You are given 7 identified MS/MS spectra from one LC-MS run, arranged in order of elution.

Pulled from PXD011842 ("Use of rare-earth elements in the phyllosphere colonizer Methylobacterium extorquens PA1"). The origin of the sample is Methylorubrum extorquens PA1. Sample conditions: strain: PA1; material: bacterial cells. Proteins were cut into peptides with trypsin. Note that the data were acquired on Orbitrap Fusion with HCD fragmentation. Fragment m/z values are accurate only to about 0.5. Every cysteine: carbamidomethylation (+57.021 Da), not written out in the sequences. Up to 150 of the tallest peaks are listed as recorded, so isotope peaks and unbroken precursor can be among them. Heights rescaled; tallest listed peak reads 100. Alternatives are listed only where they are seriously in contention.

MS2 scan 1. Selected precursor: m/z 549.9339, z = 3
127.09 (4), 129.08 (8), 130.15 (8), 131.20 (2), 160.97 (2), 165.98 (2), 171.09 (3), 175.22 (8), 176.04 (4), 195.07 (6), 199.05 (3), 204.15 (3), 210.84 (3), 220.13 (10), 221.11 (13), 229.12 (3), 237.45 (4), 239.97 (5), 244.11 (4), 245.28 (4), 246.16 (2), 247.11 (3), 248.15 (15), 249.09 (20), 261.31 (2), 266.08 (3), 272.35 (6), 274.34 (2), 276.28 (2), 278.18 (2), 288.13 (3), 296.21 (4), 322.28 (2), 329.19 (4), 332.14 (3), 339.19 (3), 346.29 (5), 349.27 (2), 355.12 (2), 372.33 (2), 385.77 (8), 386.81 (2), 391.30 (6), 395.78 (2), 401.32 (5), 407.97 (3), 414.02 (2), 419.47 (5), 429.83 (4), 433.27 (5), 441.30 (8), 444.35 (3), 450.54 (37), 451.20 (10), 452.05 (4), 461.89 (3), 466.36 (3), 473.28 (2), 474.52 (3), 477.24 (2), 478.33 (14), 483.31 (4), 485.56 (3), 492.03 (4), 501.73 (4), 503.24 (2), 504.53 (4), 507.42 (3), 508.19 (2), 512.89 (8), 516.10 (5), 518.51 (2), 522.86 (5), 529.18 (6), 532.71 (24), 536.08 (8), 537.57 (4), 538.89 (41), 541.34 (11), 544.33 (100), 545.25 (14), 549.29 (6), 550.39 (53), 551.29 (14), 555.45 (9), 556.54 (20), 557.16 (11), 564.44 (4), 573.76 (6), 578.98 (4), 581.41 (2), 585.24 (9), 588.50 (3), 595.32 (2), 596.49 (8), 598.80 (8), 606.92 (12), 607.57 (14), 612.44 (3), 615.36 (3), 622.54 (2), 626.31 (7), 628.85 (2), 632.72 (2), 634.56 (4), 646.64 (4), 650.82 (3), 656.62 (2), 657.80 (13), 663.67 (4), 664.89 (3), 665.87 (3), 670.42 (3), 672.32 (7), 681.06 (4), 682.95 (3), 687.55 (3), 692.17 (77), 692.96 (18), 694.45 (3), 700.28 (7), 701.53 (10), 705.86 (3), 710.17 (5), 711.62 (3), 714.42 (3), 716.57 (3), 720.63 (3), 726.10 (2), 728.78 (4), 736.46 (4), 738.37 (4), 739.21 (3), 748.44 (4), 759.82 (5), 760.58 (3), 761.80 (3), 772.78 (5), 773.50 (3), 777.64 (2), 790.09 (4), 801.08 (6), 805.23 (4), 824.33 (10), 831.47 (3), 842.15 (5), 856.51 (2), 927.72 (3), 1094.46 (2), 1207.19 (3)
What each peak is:
y1: 175.22
b2-18: 248.15
b2-17: 249.09
b2: 266.08
y2: 322.28
y5^2: 385.77
y6^2: 450.54
y3: 478.33
prec-18^3: 544.33
y8^2: 556.54
y9^2: 606.92
y11^2: 692.17
Peptide: QHGLTPDEYERFR (firm)

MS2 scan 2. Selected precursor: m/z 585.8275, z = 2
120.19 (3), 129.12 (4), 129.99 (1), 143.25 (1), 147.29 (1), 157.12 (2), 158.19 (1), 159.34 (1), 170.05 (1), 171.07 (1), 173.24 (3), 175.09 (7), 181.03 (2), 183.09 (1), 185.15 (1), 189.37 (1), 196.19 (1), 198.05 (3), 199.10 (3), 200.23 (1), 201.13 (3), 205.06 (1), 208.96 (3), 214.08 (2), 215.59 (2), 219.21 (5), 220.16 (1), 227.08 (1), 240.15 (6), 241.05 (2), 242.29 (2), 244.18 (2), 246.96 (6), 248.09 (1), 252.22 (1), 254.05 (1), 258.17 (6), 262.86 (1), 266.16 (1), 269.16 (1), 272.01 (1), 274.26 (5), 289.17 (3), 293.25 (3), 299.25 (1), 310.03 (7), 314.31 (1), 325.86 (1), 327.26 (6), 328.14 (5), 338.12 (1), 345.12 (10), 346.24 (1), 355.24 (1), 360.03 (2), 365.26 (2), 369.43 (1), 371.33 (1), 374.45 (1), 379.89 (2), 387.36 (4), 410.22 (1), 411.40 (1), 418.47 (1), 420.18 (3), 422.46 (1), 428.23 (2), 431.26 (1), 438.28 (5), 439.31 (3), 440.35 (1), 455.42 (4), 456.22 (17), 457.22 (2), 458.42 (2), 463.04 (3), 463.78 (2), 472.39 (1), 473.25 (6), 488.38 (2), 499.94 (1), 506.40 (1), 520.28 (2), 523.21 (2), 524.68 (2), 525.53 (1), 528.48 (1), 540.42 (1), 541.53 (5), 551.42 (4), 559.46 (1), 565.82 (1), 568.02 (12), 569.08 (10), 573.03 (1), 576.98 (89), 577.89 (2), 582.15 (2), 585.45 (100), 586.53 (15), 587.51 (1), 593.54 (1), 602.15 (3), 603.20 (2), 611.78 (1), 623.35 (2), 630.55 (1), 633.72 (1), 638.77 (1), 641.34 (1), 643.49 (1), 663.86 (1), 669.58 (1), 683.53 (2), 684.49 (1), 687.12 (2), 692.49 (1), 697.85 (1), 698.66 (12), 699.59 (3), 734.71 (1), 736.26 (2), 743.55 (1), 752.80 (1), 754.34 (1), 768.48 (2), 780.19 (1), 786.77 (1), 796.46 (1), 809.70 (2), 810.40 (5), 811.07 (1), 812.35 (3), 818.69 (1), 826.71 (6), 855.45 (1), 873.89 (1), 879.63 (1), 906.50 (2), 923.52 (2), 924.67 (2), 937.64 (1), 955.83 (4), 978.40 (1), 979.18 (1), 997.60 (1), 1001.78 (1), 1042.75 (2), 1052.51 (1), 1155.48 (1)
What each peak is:
y1-18: 157.12
y1: 175.09
b2-18: 198.05
y2: 274.26
b3-18: 327.26
b3: 345.12
y3: 387.36
b4-17: 456.22
b4-17+i: 457.22
b4: 473.25
y4: 488.38
prec-18^2: 576.98
b6: 683.53
y6: 698.66
y6+i: 699.59
y7: 826.71
y9: 1042.75
Peptide: QSEQIPTLVR (firm)

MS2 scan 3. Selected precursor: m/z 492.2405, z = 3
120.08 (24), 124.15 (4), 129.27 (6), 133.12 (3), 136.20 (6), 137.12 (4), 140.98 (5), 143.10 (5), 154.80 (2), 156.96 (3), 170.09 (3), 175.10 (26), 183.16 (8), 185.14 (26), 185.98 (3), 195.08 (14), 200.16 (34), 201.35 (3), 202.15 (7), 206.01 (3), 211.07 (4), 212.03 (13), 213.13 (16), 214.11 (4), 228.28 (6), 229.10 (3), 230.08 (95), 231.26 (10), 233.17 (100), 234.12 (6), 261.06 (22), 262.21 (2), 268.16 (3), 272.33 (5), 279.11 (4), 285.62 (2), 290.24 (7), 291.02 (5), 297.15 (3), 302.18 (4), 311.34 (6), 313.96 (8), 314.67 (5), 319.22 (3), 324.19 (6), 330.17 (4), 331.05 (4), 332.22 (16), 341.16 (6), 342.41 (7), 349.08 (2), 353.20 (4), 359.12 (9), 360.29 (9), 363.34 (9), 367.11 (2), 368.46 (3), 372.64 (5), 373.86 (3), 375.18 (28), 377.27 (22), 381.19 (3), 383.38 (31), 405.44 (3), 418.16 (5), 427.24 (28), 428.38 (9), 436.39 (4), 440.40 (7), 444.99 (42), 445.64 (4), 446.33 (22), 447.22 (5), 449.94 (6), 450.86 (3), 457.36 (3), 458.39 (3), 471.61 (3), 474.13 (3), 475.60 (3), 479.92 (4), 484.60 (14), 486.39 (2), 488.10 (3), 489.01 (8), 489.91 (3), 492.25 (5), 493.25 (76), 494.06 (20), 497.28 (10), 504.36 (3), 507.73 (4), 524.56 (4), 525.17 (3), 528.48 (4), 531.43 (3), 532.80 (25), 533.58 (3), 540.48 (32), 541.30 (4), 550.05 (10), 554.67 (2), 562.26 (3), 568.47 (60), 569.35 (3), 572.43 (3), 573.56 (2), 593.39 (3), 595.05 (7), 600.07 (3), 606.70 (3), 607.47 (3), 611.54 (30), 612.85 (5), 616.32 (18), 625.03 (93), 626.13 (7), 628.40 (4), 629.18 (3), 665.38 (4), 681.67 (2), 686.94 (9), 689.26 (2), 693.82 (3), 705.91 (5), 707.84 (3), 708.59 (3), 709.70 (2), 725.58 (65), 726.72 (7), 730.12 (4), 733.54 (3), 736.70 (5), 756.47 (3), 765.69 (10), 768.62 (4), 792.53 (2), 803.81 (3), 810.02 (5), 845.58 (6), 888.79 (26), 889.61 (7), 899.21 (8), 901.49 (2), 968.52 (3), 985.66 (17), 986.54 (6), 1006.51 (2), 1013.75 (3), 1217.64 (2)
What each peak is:
immonium F: 120.08
immonium Y: 136.20
y1: 175.10
b2-17: 213.13
b2: 230.08
y2: 290.24
b3-17: 360.29
y6^2: 363.34
b3: 377.27
y3: 427.24
y3+i: 428.38
y7^2: 444.99
y8-18^2: 484.60
y4: 540.48
y4+i: 541.30
y9^2: 550.05
y5: 611.54
y6: 725.58
y6+i: 726.72
y7: 888.79
y7+i: 889.61
y8: 985.66
y8+i: 986.54
Peptide: DNFIPYNALHDR (firm)

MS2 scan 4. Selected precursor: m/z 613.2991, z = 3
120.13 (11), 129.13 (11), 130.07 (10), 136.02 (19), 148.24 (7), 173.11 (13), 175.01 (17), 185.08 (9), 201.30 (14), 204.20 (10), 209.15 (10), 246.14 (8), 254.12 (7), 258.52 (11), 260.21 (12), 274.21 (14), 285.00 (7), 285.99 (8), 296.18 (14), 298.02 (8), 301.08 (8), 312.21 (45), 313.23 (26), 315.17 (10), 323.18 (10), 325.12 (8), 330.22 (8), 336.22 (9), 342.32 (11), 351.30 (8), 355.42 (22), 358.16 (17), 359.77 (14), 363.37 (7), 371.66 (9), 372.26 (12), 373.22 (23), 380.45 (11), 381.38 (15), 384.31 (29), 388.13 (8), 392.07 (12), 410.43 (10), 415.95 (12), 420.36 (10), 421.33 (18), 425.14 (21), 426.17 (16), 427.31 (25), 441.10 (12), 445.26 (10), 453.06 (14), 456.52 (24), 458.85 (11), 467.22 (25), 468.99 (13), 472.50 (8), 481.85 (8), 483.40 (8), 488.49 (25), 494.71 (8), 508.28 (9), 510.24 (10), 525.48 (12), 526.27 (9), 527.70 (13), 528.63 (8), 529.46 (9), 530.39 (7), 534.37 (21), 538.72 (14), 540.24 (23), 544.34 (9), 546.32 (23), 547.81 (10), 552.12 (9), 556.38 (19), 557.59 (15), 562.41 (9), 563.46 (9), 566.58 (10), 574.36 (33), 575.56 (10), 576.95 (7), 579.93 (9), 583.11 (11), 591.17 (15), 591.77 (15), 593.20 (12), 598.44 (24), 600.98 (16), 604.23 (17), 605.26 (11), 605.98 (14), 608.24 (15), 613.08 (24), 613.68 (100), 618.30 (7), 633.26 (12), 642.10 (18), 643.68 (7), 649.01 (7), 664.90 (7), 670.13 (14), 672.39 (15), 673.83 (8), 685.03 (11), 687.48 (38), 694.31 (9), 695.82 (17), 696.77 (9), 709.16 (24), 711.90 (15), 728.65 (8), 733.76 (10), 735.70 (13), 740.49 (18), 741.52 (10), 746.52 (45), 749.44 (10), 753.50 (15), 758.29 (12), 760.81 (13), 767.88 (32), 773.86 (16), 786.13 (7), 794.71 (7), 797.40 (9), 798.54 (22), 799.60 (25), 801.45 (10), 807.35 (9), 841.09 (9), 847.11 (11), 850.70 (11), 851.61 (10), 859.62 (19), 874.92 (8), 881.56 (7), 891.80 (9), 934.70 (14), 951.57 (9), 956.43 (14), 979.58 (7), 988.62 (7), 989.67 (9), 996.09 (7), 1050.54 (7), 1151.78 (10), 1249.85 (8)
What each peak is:
immonium F: 120.13
y2: 312.21
b6^2: 330.22
y3: 427.31
y4: 574.36
y4+i: 575.56
y5: 687.48
y12^2: 740.49
b7: 746.52
y7: 979.58
b9: 988.62
Peptide: SDRTQASIEYLFDHR (firm)

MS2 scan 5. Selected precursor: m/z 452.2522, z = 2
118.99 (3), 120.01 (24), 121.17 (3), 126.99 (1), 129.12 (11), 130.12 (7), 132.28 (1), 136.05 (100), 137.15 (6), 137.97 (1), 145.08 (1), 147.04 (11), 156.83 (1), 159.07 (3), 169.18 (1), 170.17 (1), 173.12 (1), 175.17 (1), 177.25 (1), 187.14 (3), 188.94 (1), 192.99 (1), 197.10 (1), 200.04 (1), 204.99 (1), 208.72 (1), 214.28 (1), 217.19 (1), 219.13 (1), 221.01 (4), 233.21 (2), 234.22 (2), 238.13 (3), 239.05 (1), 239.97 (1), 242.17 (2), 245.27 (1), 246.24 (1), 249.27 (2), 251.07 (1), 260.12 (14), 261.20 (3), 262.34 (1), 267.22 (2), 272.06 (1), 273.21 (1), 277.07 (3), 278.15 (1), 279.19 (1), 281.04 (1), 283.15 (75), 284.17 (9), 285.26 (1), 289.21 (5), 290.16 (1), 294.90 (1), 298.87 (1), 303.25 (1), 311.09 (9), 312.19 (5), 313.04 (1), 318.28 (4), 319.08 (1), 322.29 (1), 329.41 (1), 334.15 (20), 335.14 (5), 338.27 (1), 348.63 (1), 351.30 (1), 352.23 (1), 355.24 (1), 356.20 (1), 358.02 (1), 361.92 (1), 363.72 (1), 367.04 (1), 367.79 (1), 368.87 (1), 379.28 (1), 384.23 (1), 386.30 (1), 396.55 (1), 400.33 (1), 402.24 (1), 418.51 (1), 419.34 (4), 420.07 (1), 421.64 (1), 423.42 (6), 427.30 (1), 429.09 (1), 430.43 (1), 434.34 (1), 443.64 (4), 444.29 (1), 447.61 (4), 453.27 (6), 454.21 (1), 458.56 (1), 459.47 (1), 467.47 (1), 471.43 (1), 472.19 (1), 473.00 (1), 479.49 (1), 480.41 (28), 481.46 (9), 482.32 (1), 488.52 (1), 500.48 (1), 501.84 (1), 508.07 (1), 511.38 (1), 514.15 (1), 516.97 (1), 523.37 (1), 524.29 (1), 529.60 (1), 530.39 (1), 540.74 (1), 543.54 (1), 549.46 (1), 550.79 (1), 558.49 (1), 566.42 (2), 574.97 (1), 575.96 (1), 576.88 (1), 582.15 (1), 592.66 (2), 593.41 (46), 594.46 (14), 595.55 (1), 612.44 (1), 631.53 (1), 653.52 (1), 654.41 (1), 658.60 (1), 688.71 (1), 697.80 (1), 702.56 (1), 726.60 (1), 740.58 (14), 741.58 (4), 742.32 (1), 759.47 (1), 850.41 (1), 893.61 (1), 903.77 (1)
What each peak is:
immonium F: 120.01
y1-18: 129.12
y1: 147.04
y2-18: 242.17
y2: 260.12
a2: 283.15
b2: 311.09
y3: 423.42
y4: 480.41
y5: 593.41
y5+i: 594.46
y6: 740.58
y6+i: 741.58
Peptide: YFIGYLK (firm)

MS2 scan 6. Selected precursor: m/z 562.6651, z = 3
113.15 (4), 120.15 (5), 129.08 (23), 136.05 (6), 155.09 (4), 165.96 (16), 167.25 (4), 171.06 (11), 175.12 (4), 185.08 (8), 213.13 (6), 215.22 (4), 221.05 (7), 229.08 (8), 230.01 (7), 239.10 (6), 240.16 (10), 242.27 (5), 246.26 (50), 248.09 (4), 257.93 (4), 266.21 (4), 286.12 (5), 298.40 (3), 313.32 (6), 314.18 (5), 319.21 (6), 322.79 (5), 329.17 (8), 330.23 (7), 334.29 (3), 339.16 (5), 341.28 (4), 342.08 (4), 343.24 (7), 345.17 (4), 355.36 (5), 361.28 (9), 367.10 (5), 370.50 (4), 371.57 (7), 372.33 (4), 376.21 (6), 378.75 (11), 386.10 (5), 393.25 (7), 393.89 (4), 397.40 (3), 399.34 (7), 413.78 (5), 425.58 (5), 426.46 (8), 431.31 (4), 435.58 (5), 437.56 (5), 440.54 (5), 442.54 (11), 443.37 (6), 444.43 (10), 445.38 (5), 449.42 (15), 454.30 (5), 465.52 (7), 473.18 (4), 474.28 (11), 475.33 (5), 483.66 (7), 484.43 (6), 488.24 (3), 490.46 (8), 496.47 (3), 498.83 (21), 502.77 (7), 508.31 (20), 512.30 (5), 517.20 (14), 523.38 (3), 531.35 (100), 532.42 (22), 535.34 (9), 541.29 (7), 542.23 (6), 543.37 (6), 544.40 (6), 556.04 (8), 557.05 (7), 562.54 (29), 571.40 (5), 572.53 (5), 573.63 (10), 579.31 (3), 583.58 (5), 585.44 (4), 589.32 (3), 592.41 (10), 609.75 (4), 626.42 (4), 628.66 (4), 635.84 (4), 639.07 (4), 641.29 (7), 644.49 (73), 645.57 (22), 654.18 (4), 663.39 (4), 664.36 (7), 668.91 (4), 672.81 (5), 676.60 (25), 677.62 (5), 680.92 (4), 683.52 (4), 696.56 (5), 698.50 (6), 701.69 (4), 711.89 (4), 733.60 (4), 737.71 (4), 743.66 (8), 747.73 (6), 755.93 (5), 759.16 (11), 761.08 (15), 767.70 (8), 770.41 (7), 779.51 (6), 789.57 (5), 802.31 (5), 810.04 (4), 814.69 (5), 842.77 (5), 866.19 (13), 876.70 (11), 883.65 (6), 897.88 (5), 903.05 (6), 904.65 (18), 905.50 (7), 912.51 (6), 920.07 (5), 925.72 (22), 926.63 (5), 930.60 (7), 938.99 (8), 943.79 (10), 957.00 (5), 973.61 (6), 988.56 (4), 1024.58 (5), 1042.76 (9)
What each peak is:
y1: 175.12
y2: 246.26
y3: 361.28
b4 or y9-18^2: 442.54
y4: 474.28
y5: 531.35
y5+i: 532.42
b5: 571.40
y6: 644.49
y6+i: 645.57
y7: 743.66
b7-18: 767.70
b9-18: 925.72
b9-18+i: 926.63
b9: 943.79
b10: 1042.76
Peptide: TKLVETLGTVLGLDAR (firm)

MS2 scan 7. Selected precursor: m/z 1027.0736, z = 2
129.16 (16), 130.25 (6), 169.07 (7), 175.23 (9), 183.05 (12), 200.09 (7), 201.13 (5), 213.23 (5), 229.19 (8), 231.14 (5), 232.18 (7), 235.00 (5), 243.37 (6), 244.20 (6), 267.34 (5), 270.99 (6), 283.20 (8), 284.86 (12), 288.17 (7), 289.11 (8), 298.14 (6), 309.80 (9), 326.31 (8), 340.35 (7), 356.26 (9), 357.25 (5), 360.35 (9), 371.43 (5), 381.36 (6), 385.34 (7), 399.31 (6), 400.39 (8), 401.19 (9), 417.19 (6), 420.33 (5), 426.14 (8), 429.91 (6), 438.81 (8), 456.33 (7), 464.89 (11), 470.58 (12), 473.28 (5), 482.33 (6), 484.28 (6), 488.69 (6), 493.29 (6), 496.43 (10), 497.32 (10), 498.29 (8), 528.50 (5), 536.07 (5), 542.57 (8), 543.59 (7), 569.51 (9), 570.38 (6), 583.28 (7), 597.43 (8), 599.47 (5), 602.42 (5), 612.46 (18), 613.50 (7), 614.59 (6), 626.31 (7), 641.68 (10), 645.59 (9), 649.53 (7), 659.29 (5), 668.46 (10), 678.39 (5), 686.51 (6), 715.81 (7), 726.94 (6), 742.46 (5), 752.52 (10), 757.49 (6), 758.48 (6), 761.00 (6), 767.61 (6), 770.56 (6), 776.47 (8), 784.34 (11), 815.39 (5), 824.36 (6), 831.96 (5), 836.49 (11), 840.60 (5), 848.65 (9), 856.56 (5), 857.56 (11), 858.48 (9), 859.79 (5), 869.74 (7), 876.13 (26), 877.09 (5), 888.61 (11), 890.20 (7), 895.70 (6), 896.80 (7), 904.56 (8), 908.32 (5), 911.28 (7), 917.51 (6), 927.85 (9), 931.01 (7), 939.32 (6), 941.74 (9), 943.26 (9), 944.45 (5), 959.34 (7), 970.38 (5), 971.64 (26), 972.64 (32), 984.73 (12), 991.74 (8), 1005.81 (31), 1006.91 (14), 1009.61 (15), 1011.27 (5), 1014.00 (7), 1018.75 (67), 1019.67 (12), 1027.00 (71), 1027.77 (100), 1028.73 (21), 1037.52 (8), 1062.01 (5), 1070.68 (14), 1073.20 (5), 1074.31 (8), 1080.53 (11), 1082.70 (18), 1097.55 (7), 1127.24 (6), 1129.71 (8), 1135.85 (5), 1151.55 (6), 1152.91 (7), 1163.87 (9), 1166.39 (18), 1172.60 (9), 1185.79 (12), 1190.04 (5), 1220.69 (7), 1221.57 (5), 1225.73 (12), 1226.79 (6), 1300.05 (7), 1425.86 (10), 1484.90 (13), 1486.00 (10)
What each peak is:
y1: 175.23
y2: 288.17
b3: 371.43
y4-18: 496.43
y10^2: 536.07
b5: 569.51
a6: 612.46
a8: 840.60
y8-18: 856.56
y8-17: 857.56
y9: 971.64
y10: 1070.68
b10: 1082.70
y11: 1185.79
y14: 1484.90
y14+i: 1486.00
Peptide: LKEVVADLDVPDGMGIILR (firm)